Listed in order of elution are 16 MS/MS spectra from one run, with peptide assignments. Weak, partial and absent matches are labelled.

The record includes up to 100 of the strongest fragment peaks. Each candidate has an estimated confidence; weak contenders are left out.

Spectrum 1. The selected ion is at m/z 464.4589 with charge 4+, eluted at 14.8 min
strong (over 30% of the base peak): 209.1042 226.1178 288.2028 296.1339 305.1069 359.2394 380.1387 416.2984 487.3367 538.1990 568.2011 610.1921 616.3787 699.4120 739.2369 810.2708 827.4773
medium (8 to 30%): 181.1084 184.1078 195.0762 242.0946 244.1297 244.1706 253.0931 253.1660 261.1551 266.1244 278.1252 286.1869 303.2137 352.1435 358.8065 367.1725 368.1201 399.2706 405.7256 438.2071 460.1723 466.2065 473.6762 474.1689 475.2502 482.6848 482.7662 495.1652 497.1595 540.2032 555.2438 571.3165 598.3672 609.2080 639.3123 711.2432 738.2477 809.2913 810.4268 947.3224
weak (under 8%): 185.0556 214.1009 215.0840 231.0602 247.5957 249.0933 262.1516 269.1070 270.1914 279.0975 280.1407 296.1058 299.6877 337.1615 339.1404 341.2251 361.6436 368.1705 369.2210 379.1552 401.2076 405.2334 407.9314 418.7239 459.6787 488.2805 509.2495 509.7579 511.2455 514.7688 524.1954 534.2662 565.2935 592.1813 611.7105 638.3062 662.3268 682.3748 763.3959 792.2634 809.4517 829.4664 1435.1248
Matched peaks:
181.1084: int(AH-CO)
209.1042: int(AH)
231.0602: int(DD)
242.0946: b2-H2O
244.1706: y4(2+)
247.5957: b4-H2O(2+)
253.0931: int(HD)
266.1244: int(HQ)
269.1070: int(MH)
270.1914: int(LR)
286.1869: y2-NH3
299.6877: y5-H2O(2+)
303.2137: y2
305.1069: b5-H2O(2+)
337.1615: int(AHQ)
368.1201: int(HDD)
379.1552: b3-H2O
380.1387: b3-NH3
399.2706: y3-NH3
416.2984: y3
466.2065: int(EAHQ)
473.6762: b8-H2O(2+)
474.1689: b8-NH3(2+)
482.6848: b8(2+)
487.3367: y4
495.1652: b4-NH3
497.1595: int(HDDE)
514.7688: y8(2+)
538.1990: b9-NH3(2+)
598.3672: y5-H2O
609.2080: b5-H2O
610.1921: b5-NH3
611.7105: b10-NH3(2+)
616.3787: y5
699.4120: y6-CH4SO
738.2477: b6-H2O
739.2369: b6-NH3
809.2913: b7-H2O
810.2708: b7-NH3
827.4773: y7-CH4SO
947.3224: b8-NH3
Potential peptides: {"QMHDDEAHQM[+15.9949]EALRK": "high"}
Looks chimeric with: SAHAAADKYDVNK, charge 3, m/z 463.89; its peaks: y2 261.1551, b3 296.1339, b4 367.1725, b5 438.2071, y4 475.2502, b6 509.2495

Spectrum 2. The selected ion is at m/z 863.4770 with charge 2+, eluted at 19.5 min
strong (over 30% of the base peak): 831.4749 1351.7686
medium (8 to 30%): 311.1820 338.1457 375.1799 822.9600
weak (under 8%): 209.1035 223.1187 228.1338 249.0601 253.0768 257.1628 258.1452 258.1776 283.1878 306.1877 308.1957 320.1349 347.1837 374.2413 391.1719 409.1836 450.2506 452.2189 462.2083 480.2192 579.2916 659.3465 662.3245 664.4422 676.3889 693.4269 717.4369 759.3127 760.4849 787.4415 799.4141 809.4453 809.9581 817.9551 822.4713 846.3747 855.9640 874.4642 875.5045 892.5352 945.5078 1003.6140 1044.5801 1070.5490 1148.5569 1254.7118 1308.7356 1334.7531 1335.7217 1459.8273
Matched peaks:
258.1452: int(VAS)
308.1957: int(PPL)
311.1820: b3-CH4SO
347.1837: a3
375.1799: b3
659.3465: y6
676.3889: y13(2+)
717.4369: b7-CH4SO
787.4415: y7
831.4749: parent-CH4SO(2+)
874.4642: y8
875.5045: b9-CH4SO
945.5078: y9
1044.5801: y10
1254.7118: y12
1334.7531: y13-NH3
1351.7686: y13
Potential peptides: {"AM[+15.9949]RPPLVASKPTASQR": "high"}
Looks chimeric with: EAHAAVTQNC[+57.0215]ATVVQK, charge 2, m/z 863.93; its peaks: b3 338.1457, y3 374.2413, b4 409.1836, b5 480.2192, b6 579.2916

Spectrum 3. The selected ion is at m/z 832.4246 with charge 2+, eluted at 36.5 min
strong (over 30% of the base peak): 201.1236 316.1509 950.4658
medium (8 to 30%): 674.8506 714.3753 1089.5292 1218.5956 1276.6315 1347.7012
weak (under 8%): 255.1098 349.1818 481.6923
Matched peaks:
201.1236: b2
316.1509: b3
674.8506: y11(2+)
714.3753: b6
950.4658: y8
1089.5292: y9-NH3
1218.5956: y10-NH3
1276.6315: b11
Potential peptides: {"SLDIERPSYTNVNR": "high"}

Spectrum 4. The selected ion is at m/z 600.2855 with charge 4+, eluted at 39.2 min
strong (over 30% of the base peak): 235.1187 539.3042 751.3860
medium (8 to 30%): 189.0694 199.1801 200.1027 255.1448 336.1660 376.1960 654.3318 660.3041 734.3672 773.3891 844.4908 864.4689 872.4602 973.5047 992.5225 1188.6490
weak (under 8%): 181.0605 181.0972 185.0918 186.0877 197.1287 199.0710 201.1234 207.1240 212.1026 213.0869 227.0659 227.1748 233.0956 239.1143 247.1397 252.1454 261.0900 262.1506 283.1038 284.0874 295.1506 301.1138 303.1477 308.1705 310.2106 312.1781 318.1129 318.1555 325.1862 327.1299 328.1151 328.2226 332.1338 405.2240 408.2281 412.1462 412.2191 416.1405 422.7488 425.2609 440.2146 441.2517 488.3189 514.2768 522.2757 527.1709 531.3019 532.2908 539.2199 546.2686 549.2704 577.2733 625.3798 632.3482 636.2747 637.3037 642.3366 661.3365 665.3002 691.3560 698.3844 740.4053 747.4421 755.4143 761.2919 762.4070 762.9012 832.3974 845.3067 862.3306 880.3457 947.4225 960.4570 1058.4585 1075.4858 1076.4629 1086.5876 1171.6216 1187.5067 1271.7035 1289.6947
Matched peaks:
185.0918: int(DP-CO)
186.0877: int(GQ)
189.0694: int(GM)
197.1287: int(PV)
200.1027: b3
207.1240: int(PH-CO)
213.0869: int(DP)
233.0956: int(ME-CO)
235.1187: int(PH)
239.1143: int(HT)
261.0900: int(ME)
295.1506: y2-NH3
301.1138: int(DGQ)
312.1781: y2
318.1129: int(GME)
318.1555: int(PHT-H2O)
325.1862: int(PVQ)
327.1299: int(PDN)
336.1660: int(PHT)
376.1960: y6(2+)
416.1405: int(DGQD)
425.2609: y3
440.2146: int(LPDN)
522.2757: y4-NH3
532.2908: int(PHTPV)
539.3042: y4
577.2733: int(PDNLH)
637.3037: y5-NH3
654.3318: y5
751.3860: y6
762.4070: y13(2+)
864.4689: y7
992.5225: y8
1171.6216: y10-NH3
1188.6490: y10
1289.6947: y11
Potential peptides: {"AAGMEDGQDPHTPVQLPDNLHR": "very high"}
Looks chimeric with: ILTVLNQNER, charge 2, m/z 600.34; its peaks: b2 227.1748, b3 328.2226, y5 660.3041, y6 773.3891, y7 872.4602, y8 973.5047, y9 1086.5876

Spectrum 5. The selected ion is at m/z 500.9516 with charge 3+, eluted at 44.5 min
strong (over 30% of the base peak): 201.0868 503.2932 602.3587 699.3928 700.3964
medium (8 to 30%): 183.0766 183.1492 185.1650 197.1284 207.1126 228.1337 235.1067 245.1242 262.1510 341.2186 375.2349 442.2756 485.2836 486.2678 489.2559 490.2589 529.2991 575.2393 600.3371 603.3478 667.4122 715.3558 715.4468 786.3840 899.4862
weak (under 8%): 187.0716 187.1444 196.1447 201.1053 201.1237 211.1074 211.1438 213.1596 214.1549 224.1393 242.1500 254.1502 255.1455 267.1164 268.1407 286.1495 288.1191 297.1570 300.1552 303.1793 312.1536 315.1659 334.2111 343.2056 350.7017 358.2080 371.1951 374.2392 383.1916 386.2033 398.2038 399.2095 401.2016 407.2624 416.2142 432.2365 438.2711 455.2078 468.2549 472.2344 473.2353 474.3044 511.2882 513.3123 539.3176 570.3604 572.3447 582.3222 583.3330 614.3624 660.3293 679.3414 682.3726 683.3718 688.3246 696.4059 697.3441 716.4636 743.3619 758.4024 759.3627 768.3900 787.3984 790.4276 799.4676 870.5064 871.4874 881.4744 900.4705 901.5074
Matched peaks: nothing assigned
Potential peptides: none found

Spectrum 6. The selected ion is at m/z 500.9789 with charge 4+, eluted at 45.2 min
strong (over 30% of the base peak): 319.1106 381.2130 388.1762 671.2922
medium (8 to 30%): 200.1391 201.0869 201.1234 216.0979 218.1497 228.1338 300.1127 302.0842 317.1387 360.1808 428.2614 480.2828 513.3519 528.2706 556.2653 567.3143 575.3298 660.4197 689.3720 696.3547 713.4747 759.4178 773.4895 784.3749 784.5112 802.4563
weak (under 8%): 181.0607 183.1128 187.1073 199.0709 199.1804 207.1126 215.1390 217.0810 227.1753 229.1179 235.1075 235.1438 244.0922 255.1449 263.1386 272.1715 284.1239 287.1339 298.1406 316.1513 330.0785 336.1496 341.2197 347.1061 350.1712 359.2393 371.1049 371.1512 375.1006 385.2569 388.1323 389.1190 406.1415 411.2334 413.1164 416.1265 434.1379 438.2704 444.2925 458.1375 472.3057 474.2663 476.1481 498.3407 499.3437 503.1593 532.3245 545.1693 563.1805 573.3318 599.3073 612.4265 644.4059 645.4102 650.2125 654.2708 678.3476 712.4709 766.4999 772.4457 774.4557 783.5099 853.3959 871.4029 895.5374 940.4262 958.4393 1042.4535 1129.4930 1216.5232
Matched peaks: nothing assigned
Potential peptides: no reliable match

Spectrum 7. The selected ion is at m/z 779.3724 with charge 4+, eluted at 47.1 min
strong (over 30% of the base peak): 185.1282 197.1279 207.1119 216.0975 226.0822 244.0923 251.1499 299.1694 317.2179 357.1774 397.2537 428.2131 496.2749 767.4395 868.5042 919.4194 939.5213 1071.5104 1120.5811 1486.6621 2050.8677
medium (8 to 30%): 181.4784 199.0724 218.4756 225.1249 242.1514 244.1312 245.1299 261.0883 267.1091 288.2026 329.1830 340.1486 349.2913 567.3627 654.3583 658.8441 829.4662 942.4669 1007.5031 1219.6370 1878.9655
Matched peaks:
185.1282: b2
299.1694: b3
329.1830: int(IQS)
357.1774: int(LNE)
397.2537: y3
428.2131: b4
654.3583: y5
767.4395: y6
939.5213: y8
Potential peptides: {"ALNEIQSSMEESQEQRDEAATLQEHLK": "high"}

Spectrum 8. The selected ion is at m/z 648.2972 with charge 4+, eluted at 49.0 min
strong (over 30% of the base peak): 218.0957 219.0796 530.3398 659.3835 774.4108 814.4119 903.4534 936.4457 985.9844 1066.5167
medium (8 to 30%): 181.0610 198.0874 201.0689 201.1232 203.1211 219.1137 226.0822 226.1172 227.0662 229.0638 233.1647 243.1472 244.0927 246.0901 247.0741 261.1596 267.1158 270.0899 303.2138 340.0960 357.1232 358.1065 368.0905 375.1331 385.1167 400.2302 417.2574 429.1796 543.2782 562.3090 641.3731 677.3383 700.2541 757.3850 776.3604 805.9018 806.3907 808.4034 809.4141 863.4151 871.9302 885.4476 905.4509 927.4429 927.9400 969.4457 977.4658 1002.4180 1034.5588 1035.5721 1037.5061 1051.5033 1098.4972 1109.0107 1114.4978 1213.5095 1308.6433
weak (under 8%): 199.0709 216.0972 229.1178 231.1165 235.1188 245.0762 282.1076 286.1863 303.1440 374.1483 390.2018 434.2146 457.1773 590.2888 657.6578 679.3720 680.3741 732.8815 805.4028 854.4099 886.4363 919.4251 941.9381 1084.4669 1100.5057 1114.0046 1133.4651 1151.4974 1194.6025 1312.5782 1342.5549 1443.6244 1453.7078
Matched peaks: nothing assigned
Potential peptides: none found

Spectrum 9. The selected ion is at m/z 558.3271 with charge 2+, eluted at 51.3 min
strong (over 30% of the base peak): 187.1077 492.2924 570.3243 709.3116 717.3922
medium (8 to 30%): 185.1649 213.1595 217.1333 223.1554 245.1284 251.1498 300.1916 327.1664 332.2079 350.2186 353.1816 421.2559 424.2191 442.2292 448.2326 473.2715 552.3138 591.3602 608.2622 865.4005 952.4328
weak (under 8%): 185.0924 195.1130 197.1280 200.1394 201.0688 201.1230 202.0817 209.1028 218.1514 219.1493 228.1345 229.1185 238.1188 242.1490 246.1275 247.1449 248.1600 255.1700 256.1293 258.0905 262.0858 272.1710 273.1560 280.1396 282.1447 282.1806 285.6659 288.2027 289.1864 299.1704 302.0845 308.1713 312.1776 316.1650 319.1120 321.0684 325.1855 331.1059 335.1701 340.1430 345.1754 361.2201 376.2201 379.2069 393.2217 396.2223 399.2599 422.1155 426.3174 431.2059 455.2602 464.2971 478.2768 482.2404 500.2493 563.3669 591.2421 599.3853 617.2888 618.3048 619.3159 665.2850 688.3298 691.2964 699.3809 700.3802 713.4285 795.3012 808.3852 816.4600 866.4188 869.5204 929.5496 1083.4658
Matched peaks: nothing assigned
Potential peptides: not identified

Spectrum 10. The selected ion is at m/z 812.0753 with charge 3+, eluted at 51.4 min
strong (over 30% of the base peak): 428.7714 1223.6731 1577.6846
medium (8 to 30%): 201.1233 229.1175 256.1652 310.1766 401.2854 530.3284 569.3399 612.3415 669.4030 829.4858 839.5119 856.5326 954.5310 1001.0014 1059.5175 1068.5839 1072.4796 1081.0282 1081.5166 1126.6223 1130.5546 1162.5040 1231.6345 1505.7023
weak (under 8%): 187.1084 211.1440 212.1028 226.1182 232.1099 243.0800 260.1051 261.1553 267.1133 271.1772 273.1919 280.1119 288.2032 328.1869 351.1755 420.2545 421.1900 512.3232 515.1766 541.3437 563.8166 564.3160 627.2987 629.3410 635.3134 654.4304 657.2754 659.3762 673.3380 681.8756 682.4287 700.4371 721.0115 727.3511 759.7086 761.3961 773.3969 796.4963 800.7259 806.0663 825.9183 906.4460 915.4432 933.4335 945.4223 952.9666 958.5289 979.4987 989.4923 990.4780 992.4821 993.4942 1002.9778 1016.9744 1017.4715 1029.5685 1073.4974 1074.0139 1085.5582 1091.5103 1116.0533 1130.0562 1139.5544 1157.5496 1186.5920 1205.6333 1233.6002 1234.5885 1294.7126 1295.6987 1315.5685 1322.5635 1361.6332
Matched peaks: nothing assigned
Potential peptides: unassigned

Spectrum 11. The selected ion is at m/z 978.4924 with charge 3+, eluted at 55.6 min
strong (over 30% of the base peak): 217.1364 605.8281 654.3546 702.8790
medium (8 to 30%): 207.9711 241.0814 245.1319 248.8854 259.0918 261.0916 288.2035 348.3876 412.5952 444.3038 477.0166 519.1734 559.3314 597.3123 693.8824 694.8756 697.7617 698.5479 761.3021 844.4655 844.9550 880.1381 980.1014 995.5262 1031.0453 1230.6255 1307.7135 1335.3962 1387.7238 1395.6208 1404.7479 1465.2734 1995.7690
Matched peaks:
217.1364: a2
241.0814: int(EE-H2O)
245.1319: b2
259.0918: int(EE)
261.0916: int(ME)
444.3038: y3
519.1734: int(MEEE)
559.3314: y4
597.3123: y10-NH3(2+)
605.8281: y10(2+)
654.3546: y11(2+)
693.8824: y12-H2O(2+)
702.8790: y12(2+)
761.3021: b6
844.4655: y15(2+)
1307.7135: y11
1387.7238: y12-NH3
1404.7479: y12
Potential peptides: {"IMEEEELAETAPSVPPPPQTIDDLRR": "high"}

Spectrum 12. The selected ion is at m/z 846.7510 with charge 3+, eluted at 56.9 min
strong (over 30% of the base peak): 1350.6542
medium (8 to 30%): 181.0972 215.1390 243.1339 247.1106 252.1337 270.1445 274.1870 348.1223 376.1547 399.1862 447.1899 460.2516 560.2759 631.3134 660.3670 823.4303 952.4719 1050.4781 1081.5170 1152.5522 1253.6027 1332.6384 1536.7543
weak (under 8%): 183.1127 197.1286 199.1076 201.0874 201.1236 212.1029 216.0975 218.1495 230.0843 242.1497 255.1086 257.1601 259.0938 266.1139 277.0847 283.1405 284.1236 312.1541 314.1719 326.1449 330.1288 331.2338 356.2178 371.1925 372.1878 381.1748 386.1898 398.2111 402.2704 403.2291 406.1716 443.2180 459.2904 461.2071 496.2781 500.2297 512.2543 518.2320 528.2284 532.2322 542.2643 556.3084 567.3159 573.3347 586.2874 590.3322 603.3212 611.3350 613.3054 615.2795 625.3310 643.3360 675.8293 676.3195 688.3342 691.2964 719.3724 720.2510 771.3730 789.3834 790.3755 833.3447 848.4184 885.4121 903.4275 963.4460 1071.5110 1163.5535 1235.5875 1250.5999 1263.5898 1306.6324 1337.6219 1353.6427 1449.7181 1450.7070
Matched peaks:
181.0972: int(PT-H2O)
183.1127: b2-CH4SO
197.1286: int(VP)
199.1076: int(PT)
201.0874: int(EA)
201.1236: int(SL)
216.0975: int(TN)
242.1497: int(LAG)
247.1106: b2
252.1337: int(PTA-H2O)
257.1601: y2-NH3
259.0938: int(EE)
270.1445: int(PTA)
274.1870: y2
277.0847: int(M[+15.9949]E)
312.1541: b3-CH4SO
314.1719: int(EAL)
330.1288: int(AEE)
348.1223: int(M[+15.9949]EA)
372.1878: int(GTNV)
376.1547: b3
399.1862: int(PTAE)
403.2291: y3
447.1899: b4
460.2516: y4
461.2071: int(M[+15.9949]EAL)
496.2781: b5-CH4SO
528.2284: int(PTAEE)
542.2643: b5-H2O
556.3084: y5-NH3
560.2759: b5
567.3159: b6-CH4SO
573.3347: y5
603.3212: a6
613.3054: b6-H2O
631.3134: b6
643.3360: y6-NH3
660.3670: y6
675.8293: y12(2+)
688.3342: b7
691.2964: int(PTAEEY)
771.3730: b8-H2O
789.3834: b8
823.4303: y7
885.4121: b9-H2O
903.4275: b9
952.4719: y8
1071.5110: b11-H2O
1081.5170: y9
1152.5522: y10
1235.5875: y11-H2O
1253.6027: y11
1332.6384: y12-H2O
1350.6542: y12
1449.7181: y13
1536.7543: y14
Potential peptides: {"VM[+15.9949]EALAGTNVSVPTAEEYSLGEVR": "very high"}
Looks chimeric with: LELSSISDEEMGALAK, charge 2, m/z 846.92; its peaks: y2 218.1495, b2 243.1339, y3 331.2338, b3 356.2178, y4 402.2704, y5 459.2904, y6 590.3322, y7 719.3724, y8 848.4184, y9 963.4460, y10 1050.4781, y11 1163.5535, y12 1250.5999, y13 1337.6219, y14 1450.7070

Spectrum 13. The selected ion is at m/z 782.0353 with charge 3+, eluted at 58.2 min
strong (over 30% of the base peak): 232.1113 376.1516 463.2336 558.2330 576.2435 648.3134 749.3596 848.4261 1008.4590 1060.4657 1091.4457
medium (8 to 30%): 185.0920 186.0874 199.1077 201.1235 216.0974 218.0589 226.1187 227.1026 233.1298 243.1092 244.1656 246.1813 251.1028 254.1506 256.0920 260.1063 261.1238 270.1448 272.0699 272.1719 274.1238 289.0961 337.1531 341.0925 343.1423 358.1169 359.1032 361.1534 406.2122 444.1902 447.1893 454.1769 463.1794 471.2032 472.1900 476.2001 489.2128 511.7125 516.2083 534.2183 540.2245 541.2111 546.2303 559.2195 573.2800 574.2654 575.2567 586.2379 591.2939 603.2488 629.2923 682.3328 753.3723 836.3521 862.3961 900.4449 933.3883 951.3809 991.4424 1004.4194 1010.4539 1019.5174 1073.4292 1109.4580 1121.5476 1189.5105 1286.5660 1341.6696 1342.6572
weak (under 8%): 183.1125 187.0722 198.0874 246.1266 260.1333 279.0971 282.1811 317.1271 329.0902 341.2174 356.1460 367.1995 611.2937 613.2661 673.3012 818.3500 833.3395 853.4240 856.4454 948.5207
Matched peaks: nothing assigned
Potential peptides: no confident match
A peptide near this m/z would explain some peaks: DYPEC[+57.0215]FAAC[+57.0215]LYR, charge 2, m/z 782.83; its peaks: b2 279.0971, b3 376.1516, y4 611.2937, y5 682.3328, y6 753.3723, y7 900.4449, y8 1060.4657, y9 1189.5105, y10 1286.5660

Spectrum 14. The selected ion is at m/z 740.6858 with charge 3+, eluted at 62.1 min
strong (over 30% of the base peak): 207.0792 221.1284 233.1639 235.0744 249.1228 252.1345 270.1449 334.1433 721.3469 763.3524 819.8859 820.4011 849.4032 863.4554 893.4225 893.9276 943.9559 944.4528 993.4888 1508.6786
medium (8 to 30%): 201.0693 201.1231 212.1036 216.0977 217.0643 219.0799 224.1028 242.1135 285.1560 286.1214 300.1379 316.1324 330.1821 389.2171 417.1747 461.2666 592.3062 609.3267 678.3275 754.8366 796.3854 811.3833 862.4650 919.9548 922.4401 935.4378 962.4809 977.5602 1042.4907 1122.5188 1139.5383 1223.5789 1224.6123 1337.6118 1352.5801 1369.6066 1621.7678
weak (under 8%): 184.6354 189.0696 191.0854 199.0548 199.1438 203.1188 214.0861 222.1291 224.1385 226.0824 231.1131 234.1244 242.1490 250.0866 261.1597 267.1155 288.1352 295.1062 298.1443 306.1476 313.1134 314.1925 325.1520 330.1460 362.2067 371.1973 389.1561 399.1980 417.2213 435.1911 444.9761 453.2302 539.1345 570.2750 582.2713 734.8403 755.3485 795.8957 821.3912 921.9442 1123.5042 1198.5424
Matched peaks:
201.1231: int(VT)
207.0792: a2
216.0977: int(NT)
217.0643: b2-H2O
221.1284: int(TF-CO)
222.1291: int(TF-CO)+i
231.1131: int(TF-H2O)
233.1639: int(FI-CO)
235.0744: b2
242.1490: int(IQ)
249.1228: int(TF)
261.1597: int(FI)
270.1449: b3-CH4SO
285.1560: int(IGN)
306.1476: a3
314.1925: y2-NH3
316.1324: b3-H2O
334.1433: b3
362.2067: int(TFI)
399.1980: int(IGNN)
417.1747: b4-H2O
435.1911: b4
461.2666: y3-NH3
570.2750: y8(2+)
592.3062: y4-NH3
609.3267: y4
721.3469: y5-NH3
734.8403: y11(2+)
754.8366: y12-NH3(2+)
763.3524: y12(2+)
811.3833: y13-NH3(2+)
819.8859: y13(2+)
849.4032: y6-NH3
893.4225: y14(2+)
893.9276: y14(2+)+i
935.4378: y15-NH3(2+)
943.9559: y15(2+)
944.4528: y15(2+)+i
962.4809: y7-NH3
993.4888: y16(2+)
1122.5188: y8-NH3
1139.5383: y8
1223.5789: y9-NH3
1508.6786: y12-NH3
1621.7678: y13-NH3
Potential peptides: {"M[+15.9949]SVTFIGNNTC[+57.0215]IQEMFRR": "high"}

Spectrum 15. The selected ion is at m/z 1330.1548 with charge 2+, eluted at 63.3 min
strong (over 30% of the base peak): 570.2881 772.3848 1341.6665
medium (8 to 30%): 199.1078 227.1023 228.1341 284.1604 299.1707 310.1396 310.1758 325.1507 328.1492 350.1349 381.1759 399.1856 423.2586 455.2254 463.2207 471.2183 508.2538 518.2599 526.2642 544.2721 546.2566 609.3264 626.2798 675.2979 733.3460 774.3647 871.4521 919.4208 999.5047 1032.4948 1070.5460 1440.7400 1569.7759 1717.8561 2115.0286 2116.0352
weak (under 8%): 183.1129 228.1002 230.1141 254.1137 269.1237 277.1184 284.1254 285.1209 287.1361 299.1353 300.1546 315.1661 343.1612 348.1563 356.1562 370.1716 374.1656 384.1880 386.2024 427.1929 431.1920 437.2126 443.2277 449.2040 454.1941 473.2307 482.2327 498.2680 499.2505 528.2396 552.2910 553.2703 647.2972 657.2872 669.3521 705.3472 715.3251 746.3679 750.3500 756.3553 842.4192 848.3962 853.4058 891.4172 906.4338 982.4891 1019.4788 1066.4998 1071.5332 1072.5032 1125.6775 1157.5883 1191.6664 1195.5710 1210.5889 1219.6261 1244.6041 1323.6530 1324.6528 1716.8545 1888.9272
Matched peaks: nothing assigned
Potential peptides: no confident match

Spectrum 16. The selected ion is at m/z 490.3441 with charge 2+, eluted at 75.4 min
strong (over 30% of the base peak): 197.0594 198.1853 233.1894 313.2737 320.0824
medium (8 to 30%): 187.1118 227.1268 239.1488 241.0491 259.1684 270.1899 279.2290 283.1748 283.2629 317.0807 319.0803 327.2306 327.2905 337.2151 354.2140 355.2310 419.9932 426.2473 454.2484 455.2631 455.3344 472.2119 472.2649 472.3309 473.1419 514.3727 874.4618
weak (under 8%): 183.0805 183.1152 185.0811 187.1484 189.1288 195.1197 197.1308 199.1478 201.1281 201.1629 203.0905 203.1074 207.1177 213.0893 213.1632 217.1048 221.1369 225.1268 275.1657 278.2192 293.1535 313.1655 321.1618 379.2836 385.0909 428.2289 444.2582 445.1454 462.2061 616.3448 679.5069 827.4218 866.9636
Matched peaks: nothing assigned
Potential peptides: unidentified

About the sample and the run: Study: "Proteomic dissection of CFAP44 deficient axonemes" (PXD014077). Source species: Leishmania mexicana MHOM/GT/2001/U1103. Recorded for this sample: strain: MHOM/GT/2001/U1103 Cas9 T7; material: flagellar skeletons (axonemes) of promastigotes; genotype: parental (Cas9 T7); extract: detergent- and salt-insoluble flagellar skeleton fraction. The protease used was trypsin. Mass spectrometer Q Exactive, fragmentation HCD.